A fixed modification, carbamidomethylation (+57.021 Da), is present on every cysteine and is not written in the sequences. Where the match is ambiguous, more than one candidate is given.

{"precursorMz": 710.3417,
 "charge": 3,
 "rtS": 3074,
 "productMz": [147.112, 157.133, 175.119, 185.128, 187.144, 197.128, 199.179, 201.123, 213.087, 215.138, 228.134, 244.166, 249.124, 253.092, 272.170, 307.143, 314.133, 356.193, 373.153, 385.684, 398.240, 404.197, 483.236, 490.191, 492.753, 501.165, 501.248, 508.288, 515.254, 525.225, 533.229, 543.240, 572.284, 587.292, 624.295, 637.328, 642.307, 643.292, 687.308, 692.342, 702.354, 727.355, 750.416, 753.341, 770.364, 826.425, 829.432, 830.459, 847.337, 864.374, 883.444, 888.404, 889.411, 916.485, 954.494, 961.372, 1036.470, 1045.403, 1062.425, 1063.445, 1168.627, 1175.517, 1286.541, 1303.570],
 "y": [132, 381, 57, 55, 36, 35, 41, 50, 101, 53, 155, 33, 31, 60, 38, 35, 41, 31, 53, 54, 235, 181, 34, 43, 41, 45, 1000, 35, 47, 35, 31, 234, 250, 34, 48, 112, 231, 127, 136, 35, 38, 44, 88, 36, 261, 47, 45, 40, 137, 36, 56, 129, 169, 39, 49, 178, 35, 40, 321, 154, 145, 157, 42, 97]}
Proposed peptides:
* ALPDTTQVQITNCDAPPCK (confidence 0.99)
Modified residues: only the fixed ones | Monoisotopic mass: 2127.9929 Da | Precursor mass error: +4.9 ppm | Cleavages seen: 13 of 18 | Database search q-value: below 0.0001 | Protein match: MD-2-related lipid-recognition domain-containing protein (100120887, A0A7M7G358) | Residues: 31-49 | Protein's organism: Nasonia vitripennis | Measured neutral mass: 2128.003 Da | Order not fixed by the main ion series: A1-L2, P3-Q7
Fragment annotation: 147.112 -> y1+ +K | 307.143 -> y2+ +C | 404.197 -> y3+ +P | 501.248 -> y4+ +P | 572.284 -> y5+ +A | 687.308 -> y6+ +D | 847.337 -> y7+ +C | 961.372 -> y8+ +N | 1062.425 -> y9+ +T | 1175.517 -> y10+ +I | 1303.570 -> y11+ +Q | 185.128 -> b2+ +AL | 727.355 -> b7+ | 826.425 -> b8+ +V | 954.494 -> b9+ +Q | 1168.627 -> b11+ +IT | 483.236 -> y4-H2O+ | 1045.403 -> y9-NH3+ | 1286.541 -> y11-NH3+ | 643.292 -> y11-H2O++ | 157.133 -> a2+ | 187.144 -> internal IT-CO | 197.128 -> internal IT-H2O | 213.087 -> internal PD | 215.138 -> internal IT | 228.134 -> internal QV | 314.133 -> internal PDT | 356.193 -> internal QVQ | 543.240 -> internal PDTTQ | 642.307 -> internal PDTTQV

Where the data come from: Sample species: Nasonia vitripennis. Digestion enzyme: trypsin. These spectra were measured on Q Exactive HF.